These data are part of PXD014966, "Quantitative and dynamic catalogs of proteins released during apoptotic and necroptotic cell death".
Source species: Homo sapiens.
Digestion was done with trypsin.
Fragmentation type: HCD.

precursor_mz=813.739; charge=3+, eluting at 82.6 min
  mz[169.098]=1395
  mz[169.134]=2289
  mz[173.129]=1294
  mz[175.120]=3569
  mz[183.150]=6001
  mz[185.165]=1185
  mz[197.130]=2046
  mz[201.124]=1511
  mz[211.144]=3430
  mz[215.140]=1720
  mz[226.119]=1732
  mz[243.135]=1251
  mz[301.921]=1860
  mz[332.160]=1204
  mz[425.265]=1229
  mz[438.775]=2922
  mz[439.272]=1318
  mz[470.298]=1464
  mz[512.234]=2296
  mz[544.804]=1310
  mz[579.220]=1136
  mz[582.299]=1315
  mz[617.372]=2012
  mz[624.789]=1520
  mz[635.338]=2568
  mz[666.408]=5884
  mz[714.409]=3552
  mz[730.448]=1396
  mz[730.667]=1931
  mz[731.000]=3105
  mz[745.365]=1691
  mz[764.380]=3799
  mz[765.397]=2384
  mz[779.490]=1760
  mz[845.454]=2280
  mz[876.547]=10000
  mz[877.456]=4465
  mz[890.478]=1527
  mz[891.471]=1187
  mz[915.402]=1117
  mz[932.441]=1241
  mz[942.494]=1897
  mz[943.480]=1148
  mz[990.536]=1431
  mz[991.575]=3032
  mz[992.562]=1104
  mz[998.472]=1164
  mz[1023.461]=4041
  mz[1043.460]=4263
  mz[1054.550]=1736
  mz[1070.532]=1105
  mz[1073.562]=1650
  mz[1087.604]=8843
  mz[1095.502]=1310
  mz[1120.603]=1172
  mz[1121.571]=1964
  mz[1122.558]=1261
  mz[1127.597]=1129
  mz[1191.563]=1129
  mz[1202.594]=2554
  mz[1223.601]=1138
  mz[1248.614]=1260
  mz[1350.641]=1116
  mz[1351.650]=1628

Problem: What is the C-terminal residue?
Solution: R, arginine.

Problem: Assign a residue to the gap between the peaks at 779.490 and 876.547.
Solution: Between the peaks lies a gap of 97.057, matching proline (P), for which the residue mass is 97.053.

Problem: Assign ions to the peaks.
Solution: y1 +R = 175.120; y3 +HL = 425.265; y6 +GAI = 666.408; y7 +L = 779.490; y8 +P = 876.547; y8 2+ = 438.775; y9 +D = 991.575; y10 +E = 1120.603; y19 2+ = 1054.550; b2 +PA = 169.098; b3 +Y = 332.160; b5 +LH = 582.299; b6 +Y = 745.365; b8 +YD = 1023.461; b8 2+ = 512.234; b10 +PA = 1191.563; b11 2+ +G = 624.789; internal PAG = 226.119; internal HYYD = 579.220

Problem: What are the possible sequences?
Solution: PAYLHYYDPAGAEDPLGAIHLR
Probability correct: 0.99

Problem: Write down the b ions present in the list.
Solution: b2, b3, b5, b6, b8, b10 and b11.